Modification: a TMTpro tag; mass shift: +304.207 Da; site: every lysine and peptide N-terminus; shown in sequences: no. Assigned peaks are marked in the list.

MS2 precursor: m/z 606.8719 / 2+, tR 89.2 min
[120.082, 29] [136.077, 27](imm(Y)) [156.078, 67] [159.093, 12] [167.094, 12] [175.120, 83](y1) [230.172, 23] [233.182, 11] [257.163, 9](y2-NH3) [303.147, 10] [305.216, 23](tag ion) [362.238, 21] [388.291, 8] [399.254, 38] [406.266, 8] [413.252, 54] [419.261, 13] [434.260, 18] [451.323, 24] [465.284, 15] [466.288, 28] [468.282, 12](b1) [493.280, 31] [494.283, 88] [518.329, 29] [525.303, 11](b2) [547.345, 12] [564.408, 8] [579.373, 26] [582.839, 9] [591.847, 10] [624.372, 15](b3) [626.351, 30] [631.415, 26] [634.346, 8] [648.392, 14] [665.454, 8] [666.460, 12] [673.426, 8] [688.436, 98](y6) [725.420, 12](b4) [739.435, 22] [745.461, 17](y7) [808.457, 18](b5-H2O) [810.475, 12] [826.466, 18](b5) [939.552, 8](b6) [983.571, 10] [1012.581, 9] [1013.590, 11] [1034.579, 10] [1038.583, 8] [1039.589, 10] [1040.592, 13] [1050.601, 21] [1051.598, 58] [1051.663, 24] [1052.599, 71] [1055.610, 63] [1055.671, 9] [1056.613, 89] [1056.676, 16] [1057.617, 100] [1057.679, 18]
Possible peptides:
1. YGVTTIVR [50%]
2. YGVTTLVR [50%]
Observed mass: 1211.729 Da

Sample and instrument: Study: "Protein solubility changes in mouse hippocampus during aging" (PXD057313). The biological material was derived from Mus musculus. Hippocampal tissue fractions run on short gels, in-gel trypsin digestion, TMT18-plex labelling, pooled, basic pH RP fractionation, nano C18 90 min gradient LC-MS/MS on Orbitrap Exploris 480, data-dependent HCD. Experimental condition: run type: fraction series; material: hippocampus; fraction: 1. Digestion was done with trypsin. Instrument: Orbitrap Exploris 480, HCD.